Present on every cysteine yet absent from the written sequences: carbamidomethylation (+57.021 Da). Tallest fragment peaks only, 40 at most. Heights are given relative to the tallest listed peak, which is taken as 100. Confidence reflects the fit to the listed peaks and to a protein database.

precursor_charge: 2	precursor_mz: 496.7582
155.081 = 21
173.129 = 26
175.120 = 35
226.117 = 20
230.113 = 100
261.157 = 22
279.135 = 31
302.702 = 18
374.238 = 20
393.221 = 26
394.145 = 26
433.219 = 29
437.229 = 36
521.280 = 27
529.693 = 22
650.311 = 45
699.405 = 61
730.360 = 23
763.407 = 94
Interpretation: TQIEM[+15.9949]LNK (near certain, 99%)
Modified residues: oxidation on M5; Chemical formula: C41H73N11O15S; Mass error: +1.0 ppm; Intensity explained: 59%; Stretches of unproven order: T1-Q2, N7-K8
Fragment ions: b2 at 230.113; y2 at 261.157; y3 at 374.238; y7-H2O^2 at 437.229; y4 at 521.280; y5 at 650.311; y6-CH4SO at 699.405; y6 at 763.407

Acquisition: Taxonomy: Aquifex aeolicus. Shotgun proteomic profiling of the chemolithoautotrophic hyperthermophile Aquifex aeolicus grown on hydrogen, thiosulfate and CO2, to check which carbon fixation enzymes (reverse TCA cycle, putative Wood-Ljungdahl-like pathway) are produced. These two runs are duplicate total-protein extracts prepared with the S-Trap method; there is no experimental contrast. Enzyme used for proteolysis: trypsin. Recorded with HCD fragmentation (instrument: Q Exactive).